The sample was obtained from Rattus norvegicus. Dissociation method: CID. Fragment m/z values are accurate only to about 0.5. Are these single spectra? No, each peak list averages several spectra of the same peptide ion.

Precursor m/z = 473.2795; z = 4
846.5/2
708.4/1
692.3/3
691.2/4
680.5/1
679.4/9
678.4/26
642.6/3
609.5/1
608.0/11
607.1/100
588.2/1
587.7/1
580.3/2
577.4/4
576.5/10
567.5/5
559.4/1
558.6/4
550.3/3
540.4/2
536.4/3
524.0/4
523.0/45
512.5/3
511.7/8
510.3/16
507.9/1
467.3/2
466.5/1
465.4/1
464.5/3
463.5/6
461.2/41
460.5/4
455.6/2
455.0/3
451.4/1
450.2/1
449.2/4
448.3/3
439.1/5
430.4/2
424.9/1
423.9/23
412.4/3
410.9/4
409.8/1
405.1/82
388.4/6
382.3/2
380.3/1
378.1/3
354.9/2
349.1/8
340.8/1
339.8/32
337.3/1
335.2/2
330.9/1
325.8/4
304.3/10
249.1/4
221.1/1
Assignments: 540.4 y5+ | 523.0 y11++ | 405.1 y13+++ | 642.6 y14++ | 461.2 y15+++ | 439.1 b5+ | 510.3 b6+ | 304.3 b7++ | 678.4 b8+ | 339.8 b8++ | 846.5 b10+ | 423.9 b10++ | 607.1 y13++ or b7+ | 679.4 b8+ M+1
Leading candidate: KPAAAAPAPAPAPAPAPAKPK, secure
Formula: C88H144N24O22; Share of listed intensity explained: 72%; Protein: Myosin light chain 1/3, skeletal muscle isoform (Myl1, P02600); Location: 9-29; Protein's organism: Rattus norvegicus